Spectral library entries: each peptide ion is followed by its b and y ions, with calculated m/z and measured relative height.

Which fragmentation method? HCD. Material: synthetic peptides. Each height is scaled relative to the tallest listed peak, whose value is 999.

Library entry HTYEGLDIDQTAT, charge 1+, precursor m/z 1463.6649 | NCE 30
239.114 420 b2
402.177 139 b3
531.220 350 b4
588.241 180 b5
701.325 366 b6
816.352 999 b7
929.436 311 b8
1044.463 855 b9
1172.522 297 b10
1273.570 312 b11
1326.606 181 y12
1344.607 241 b12

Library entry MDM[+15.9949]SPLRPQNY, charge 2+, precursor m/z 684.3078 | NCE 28
182.081 76 y1
247.075 137 b2
296.124 102 y2
394.110 246 b3
424.183 23 y3
424.194 23 b7(2+)
444.240 61 y7(2+)
481.142 142 b4
487.756 7 y8(2+)
521.235 423 y4
536.749 28 b9(2+)
561.274 42 y9(2+)
578.195 18 b5
593.771 67 b10(2+)
618.788 14 y10(2+)
677.337 211 y5
691.279 25 b6
790.421 61 y6
847.380 539 b7
887.473 999 y7
944.433 15 b8
974.505 538 y8
1072.491 139 b9
1121.541 83 y9
1186.534 31 b10
1236.568 75 y10

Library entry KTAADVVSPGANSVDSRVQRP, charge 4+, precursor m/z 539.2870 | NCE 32
116.071 52 y1
244.129 16 b5(2+)
293.663 15 b6(2+)
301.187 9 b3
343.198 24 b7(2+)
371.720 437 y6(2+)
372.224 158 b4
386.714 55 b8(2+)
400.230 11 y3
429.225 37 y12(3+)
429.233 37 y7(2+)
461.576 641 y13(3+)
478.767 35 y8(2+)
487.251 152 b5
490.587 127 y14(3+)
522.283 127 y9(2+)
556.291 19 b12(2+)
579.305 185 y10(2+)
586.320 499 b6
614.823 127 y11(2+)
643.334 581 y12(2+)
649.341 19 b14(2+)
680.359 48 b20(3+)
685.388 206 b7
691.860 999 y13(2+)
735.376 473 y14(2+)
742.432 26 y6
772.420 95 b8
784.911 19 y15(2+)

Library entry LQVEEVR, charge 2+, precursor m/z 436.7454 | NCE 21
175.119 30 y1
242.150 578 b2
274.187 55 y2
316.174 11 y5(2+)
341.218 69 b3
380.203 115 y6(2+)
403.230 33 y3
470.261 11 b4
532.273 227 y4
599.304 11 b5
631.341 999 y5
759.400 98 y6

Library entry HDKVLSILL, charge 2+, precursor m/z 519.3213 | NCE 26
132.102 115 y1
245.186 696 y2
253.093 66 b2
297.174 38 b5(2+)
340.690 49 b6(2+)
358.270 12 y3
381.188 32 b3
397.232 782 b7(2+)
453.774 886 b8(2+)
480.257 104 b4
593.341 278 b5
680.373 180 b6
785.549 46 y7
793.457 999 b7
900.576 95 y8
906.541 181 b8

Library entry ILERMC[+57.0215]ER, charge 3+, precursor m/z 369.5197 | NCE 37
175.119 999 y1
227.175 18 b2
304.162 107 y2
376.171 284 y5(2+)
440.692 344 y6(2+)
464.192 318 y3
497.234 690 y7(2+)
595.233 553 y4

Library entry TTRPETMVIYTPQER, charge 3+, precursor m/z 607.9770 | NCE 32
175.119 134 y1
265.140 160 y4(2+)
304.162 32 y2
315.664 70 y5(2+)
359.204 56 b3
409.197 116 b7(2+)
432.220 50 y3
458.731 144 b8(2+)
515.273 32 b9(2+)
529.273 727 y4
585.299 77 b5
630.321 531 y5
686.347 238 b6
793.384 999 y6
817.387 722 b7
906.468 391 y7
916.456 820 b8
1005.536 73 y8
1029.540 335 b9
1192.603 50 b10

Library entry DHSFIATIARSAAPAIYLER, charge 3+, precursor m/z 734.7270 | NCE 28
175.119 107 y1
253.093 901 b2
340.125 191 b3
431.245 64 y7(2+)
487.194 107 b4
600.278 104 b5
635.831 46 b12(2+)
659.367 38 y12(2+)
671.349 127 b13(2+)
715.909 43 y13(2+)
766.433 121 y14(2+)
801.952 485 y15(2+)
858.494 385 y16(2+)
861.483 130 y7
932.028 406 y17(2+)
932.520 463 y8
975.544 999 y18(2+)